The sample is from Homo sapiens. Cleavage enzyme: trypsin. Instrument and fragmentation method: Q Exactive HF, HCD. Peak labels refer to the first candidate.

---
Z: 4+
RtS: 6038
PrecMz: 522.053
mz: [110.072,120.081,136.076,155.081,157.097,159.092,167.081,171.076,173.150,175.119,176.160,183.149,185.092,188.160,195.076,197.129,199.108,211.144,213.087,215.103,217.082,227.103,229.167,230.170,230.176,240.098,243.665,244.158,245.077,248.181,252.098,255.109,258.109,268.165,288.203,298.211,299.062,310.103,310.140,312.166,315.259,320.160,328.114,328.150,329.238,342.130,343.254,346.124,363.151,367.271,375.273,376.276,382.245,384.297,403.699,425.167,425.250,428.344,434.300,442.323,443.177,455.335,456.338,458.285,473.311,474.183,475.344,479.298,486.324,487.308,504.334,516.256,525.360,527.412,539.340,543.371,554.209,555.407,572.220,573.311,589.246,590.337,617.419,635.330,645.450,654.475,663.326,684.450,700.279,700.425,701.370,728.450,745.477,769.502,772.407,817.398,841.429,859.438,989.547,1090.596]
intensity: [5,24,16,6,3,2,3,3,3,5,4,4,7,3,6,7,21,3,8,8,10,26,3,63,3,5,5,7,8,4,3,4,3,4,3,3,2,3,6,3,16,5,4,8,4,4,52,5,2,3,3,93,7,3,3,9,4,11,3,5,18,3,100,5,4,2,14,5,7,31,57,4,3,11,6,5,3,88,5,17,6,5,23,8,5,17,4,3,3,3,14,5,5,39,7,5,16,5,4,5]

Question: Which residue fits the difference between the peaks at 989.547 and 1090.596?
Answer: Spacing 101.049 -> threonine (T), residue mass 101.048.

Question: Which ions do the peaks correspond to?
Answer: int DP-CO 185.092 | int PE-CO 199.108 | int DP 213.087 | int VD 215.103 | int TD 217.082 | int PE 227.103 | tag ion 230.170 | int EQ-H2O 240.098 | y2-NH3^2 244.158 | int DE 245.077 | int EQ 258.109 | int PET-H2O 310.140 | a1 315.259 | int ETD-H2O 328.114 | int PET 328.150 | int DPE 342.130 | b1 343.254 | int ETD 346.124 | y1 376.276 | a2 428.344 | int DPET 443.177 | b2 456.338 | int TDEQ 474.183 | y2-H2O 486.324 | y2-NH3 487.308 | y2 504.334 | a3 527.412 | b3 555.407 | int PETDE 572.220 | y3 617.419 | b4 654.475 | int PETDEQ 700.279 | y4-NH3 728.450 | y4 745.477 | b5 769.502 | y6 989.547 | y7 1090.596

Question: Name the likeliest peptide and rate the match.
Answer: {"[TMT6plex]-LLVVDPETDEQLQK[TMT6plex]": "99%"}

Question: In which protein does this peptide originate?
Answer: Na(+)/H(+) exchange regulatory cofactor NHE-RF1 (NHERF1, O14745), residues 88 to 101.

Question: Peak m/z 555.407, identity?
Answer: The identity of the m/z 555.407 peak is b3: the first 3 residues (LLV), charge 1+.

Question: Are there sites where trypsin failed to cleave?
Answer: Count: 0.

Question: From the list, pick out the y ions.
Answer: y1, y2, y3, y4, y6 and y7.